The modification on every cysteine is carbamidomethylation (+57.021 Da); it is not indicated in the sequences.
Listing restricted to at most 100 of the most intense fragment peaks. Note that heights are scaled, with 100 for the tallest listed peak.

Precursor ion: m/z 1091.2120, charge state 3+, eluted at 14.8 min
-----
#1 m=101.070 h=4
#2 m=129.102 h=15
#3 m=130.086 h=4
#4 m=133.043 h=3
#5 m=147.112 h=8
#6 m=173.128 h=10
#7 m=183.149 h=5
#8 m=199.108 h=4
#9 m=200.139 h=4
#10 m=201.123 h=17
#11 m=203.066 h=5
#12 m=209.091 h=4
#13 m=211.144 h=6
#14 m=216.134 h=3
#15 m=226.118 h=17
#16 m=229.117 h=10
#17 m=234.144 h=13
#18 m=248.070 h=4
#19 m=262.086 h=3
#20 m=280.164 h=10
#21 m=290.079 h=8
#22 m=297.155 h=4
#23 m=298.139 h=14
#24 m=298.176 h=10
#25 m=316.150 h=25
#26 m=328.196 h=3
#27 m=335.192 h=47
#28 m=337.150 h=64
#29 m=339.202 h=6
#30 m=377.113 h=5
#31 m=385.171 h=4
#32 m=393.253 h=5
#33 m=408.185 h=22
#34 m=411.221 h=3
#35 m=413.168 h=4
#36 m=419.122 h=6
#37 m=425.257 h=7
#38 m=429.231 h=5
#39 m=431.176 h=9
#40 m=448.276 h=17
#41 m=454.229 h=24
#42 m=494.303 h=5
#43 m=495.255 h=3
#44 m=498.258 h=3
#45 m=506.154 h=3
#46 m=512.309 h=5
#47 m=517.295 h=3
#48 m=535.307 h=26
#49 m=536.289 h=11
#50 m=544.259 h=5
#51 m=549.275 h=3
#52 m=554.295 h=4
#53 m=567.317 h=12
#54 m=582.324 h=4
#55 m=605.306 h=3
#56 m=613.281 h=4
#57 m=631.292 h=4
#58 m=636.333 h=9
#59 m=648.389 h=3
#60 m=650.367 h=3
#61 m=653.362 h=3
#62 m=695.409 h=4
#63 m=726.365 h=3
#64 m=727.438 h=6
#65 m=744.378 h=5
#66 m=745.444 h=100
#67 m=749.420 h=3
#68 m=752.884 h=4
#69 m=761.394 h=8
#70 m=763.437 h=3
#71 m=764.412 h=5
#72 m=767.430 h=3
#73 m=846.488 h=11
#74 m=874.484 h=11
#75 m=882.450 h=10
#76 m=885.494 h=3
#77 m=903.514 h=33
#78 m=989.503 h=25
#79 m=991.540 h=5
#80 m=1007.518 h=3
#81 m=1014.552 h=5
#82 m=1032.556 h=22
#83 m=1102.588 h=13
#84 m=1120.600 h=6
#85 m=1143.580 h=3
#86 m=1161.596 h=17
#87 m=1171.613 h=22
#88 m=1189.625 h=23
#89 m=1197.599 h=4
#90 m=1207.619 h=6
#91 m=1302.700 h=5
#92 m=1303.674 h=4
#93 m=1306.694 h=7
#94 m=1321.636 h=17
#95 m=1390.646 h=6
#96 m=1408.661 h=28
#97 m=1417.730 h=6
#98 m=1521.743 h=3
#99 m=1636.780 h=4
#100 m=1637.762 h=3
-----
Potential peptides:
  EPQAKPQLDLSIDSLDLSCEEGTPLSITSK | 99%
Elemental formula: C139H231N35O53S | Precursor error: -1.1 ppm | Matched intensity: 83% | Cleavages seen: 19 of 29
What each peak is: {"101.070": "Q immonium", "129.102": "y1-H2O", "130.086": "y1-NH3", "133.043": "C(cam) immonium", "147.112": "y1", "173.128": "int LS-CO", "183.149": "int PL-CO", "199.108": "a2", "200.139": "int AK", "201.123": "int LS", "203.066": "int DS", "209.091": "b2-H2O", "211.144": "int PL", "216.134": "y2-H2O", "226.118": "int PQ", "229.117": "int LD", "234.144": "y2", "248.070": "int SC", "262.086": "int CE-CO", "280.164": "int PLS-H2O", "290.079": "int CE", "297.155": "int PQA", "298.139": "int DLS-H2O", "298.176": "int PLS", "316.150": "int DLS", "328.196": "int QAK", "335.192": "y3", "337.150": "b3-H2O", "339.202": "int PQL", "377.113": "int SCE", "385.171": "int EGTP", "408.185": "b4-H2O", "419.122": "int CEE", "429.231": "int LDLS", "431.176": "int DSLD", "448.276": "y4", "454.229": "int PQLD", "495.255": "b9-H2O(2+)", "506.154": "int SCEE", "512.309": "int PLSIT", "517.295": "y5-H2O", "535.307": "y5", "554.295": "b5", "648.389": "y6", "727.438": "y7-H2O", "745.444": "y7", "752.884": "b14-H2O(2+)", "761.394": "b7-H2O", "846.488": "y8", "874.484": "b8-H2O", "885.494": "y9-H2O", "903.514": "y9", "989.503": "b9-H2O", "1007.518": "b9", "1014.552": "y10-H2O", "1032.556": "y10", "1102.588": "b10-H2O", "1120.600": "b10", "1143.580": "y11-H2O", "1161.596": "y11", "1189.625": "b11-H2O", "1207.619": "b11", "1302.700": "b12-H2O", "1321.636": "y12", "1390.646": "y13-H2O", "1408.661": "y13", "1417.730": "b13-H2O", "1521.743": "y14", "1636.780": "y15"}

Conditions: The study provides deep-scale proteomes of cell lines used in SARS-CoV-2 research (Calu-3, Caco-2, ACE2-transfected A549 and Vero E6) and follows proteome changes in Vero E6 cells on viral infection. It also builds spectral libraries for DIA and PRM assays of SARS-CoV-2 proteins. Cleaved with trypsin. MS/MS acquired on Orbitrap Fusion Lumos.